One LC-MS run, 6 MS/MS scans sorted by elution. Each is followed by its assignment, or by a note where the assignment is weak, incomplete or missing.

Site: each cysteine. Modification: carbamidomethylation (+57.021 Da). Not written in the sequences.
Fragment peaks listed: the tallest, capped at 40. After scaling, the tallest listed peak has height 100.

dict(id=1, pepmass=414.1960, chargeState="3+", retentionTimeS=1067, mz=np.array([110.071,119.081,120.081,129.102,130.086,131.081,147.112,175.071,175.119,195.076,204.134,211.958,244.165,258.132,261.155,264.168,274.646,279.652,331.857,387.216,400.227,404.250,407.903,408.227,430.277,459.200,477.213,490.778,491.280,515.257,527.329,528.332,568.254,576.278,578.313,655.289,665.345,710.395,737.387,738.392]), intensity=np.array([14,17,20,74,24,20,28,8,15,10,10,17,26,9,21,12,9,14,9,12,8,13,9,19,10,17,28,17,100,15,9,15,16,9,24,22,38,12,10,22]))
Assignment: RKDDASCFGGK, confident
Mass error: -0.4 ppm | Backbone bonds with an ion: 8 of 10 | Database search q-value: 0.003
Assignments: imm(F) at 120.081; y1-H2O at 129.102; y1-NH3 at 130.086; y3²⁺ at 131.081; y1 at 147.112; y2 at 204.134; b4²⁺ at 258.132; y3 at 261.155; b3 at 400.227; y4 at 408.227; b4 at 515.257; y5 at 568.254; y6 at 655.289

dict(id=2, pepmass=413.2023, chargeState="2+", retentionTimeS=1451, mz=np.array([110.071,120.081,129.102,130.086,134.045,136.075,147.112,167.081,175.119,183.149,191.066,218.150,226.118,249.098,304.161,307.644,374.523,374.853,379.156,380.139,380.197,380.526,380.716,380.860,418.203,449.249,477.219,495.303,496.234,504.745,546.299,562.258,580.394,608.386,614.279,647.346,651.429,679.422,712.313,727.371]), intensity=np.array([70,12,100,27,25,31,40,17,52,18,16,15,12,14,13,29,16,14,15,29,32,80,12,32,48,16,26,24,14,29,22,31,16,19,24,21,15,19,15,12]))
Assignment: unassigned

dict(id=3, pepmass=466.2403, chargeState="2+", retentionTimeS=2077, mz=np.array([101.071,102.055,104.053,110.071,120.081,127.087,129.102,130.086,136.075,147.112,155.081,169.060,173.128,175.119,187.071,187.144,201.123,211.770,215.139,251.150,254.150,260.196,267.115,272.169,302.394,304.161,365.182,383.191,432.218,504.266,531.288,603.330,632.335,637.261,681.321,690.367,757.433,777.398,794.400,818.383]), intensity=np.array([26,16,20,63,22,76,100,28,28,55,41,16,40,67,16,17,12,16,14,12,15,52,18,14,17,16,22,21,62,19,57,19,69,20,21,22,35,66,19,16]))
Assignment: GPSSVEDIK, confident
Mass error: +0.2 ppm | Backbone bonds with an ion: 6 of 8 | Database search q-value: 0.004
Assignments: imm(E) at 102.055; a2 at 127.087; y1-H2O at 129.102; y1-NH3 at 130.086; y1 at 147.112; b2 at 155.081; y2 at 260.196; y4 at 504.266; y5 at 603.330; y6 at 690.367; y7 at 777.398

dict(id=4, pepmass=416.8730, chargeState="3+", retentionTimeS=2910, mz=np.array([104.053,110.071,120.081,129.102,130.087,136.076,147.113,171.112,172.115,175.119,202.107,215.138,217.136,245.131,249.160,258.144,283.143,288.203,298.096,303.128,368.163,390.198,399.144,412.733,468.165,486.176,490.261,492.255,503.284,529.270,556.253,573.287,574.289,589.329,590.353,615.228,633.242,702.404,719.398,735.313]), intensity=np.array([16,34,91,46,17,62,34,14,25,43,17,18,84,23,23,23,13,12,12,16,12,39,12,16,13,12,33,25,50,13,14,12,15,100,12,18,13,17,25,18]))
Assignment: TCHSFIINEK, confident
Mass error: +0.3 ppm | Backbone bonds with an ion: 6 of 9 | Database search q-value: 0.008
Assignments: imm(H) at 110.071; imm(F) at 120.081; y1-H2O at 129.102; y1-NH3 at 130.087; y1 at 147.113; y2-H2O at 258.144; y3 at 390.198; b3 at 399.144; b4-H2O at 468.165; b4 at 486.176; y4 at 503.284; b5-H2O at 615.228; b5 at 633.242

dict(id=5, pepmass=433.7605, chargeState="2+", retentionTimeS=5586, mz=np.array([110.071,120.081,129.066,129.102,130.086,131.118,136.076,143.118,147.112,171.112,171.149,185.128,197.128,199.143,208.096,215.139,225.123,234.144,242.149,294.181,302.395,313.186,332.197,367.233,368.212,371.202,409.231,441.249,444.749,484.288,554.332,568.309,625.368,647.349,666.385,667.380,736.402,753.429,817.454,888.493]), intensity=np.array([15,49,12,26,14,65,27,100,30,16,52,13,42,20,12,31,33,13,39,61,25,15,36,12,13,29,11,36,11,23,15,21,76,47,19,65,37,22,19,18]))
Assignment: LQALFFK, confident
Mass error: +0.3 ppm | Backbone bonds with an ion: 6 of 6 | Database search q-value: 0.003
Assignments: imm(F) at 120.081; y1-H2O at 129.102; y1-NH3 at 130.086; y1 at 147.112; b2-NH3 at 225.123; b2 at 242.149; y2 at 294.181; b3 at 313.186; int ALF at 332.197; y3 at 441.249; y4 at 554.332; y5 at 625.368; y6-NH3 at 736.402; y6 at 753.429

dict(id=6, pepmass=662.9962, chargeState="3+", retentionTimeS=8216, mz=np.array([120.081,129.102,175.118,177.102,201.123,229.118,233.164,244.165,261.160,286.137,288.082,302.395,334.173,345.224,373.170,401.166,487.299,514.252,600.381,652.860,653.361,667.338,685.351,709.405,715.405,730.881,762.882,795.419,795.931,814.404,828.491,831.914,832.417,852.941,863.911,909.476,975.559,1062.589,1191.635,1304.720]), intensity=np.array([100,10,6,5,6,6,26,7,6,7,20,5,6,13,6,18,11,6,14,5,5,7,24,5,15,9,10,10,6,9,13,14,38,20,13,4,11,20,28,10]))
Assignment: no confident match
Several fragments fit a peptide of similar m/z: KTEPATGFIDGDLIESFLDISRPK/4 at m/z 663.10, with y2 at 244.165; y4 at 487.299; y5 at 600.381; b7 at 685.351; y6 at 715.405; y7 at 828.491; b8 at 832.417; y8 at 975.559; y9 at 1062.589; y10 at 1191.635; y11 at 1304.720

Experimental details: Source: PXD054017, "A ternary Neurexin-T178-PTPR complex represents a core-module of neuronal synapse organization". The study's record names Mus musculus and Rattus norvegicus. Sample details: material: brain membrane fraction; treatment: none (input membranes); method: Q Exactive HF-X, HCD top25. For digestion, trypsin was used. Method used for fragmentation: HCD.